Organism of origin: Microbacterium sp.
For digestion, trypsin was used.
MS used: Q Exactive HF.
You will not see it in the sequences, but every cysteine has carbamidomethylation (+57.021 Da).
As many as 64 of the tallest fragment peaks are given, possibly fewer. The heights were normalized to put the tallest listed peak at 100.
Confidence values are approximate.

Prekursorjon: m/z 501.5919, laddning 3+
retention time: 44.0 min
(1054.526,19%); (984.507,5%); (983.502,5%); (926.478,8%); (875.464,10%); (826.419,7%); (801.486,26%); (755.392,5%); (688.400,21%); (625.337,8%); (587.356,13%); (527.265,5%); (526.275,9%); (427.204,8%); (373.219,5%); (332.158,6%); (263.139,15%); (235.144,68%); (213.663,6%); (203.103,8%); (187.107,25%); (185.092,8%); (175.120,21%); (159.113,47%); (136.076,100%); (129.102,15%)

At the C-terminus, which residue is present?
Arginine (R)

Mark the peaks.
imm Y 136.076
int(VS-CO) 159.113
y1 175.120
int(VS) 187.107
a2 235.144
b2 263.139
b3-H2O 332.158
y3 427.204
y4 526.275
y5 625.337
y8 926.478
y9 983.502
y9 M+1 984.507
y10 1054.526

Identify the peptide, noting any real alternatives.
YVSVAGTAEVVHDR 0.99

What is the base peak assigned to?
You are looking at imm Y at m/z 136.076, which corresponds to the immonium ion of tyrosine.

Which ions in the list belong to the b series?
b2.

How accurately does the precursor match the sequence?
From the calculated m/z, 501.5914, an error of +0.9 ppm follows.